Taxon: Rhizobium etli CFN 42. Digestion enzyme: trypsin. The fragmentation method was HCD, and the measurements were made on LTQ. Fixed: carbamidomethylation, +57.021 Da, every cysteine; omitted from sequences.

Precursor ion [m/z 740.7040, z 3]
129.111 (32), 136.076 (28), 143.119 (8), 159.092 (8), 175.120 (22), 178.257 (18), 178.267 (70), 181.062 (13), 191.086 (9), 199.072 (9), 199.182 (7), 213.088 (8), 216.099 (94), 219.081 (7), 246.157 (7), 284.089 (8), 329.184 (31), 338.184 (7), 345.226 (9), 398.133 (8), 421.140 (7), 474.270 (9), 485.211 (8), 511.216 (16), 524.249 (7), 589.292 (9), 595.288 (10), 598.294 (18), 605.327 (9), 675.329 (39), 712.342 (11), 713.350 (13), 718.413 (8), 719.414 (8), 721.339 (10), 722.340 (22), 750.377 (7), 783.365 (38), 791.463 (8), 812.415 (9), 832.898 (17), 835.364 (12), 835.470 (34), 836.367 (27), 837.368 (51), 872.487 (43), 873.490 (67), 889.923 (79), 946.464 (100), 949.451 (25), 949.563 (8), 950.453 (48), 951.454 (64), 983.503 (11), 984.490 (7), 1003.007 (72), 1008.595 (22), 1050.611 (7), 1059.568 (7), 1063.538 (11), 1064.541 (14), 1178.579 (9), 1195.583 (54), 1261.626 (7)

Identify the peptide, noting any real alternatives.
SQIINVTDQGREEFEELGR (99%)

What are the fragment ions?
946.464	y16²⁺
216.099	b2
889.923	y15²⁺
1003.007	y17²⁺
675.329	y11²⁺
783.365	y13²⁺
329.184	b3
175.120	y1
832.898	y14²⁺
474.270	y4
345.226	y3
199.072	b2-NH3
750.377	y6

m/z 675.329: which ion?
It is y11²⁺ at m/z 675.329: the last 11 residues (QGREEFEELGR), charge 2+.

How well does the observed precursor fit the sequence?
The theoretical value, m/z 740.7012, yields a relative error of +3.7 ppm.

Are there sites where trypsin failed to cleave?
Yes, 1: after R11.

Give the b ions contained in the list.
b2 and b3.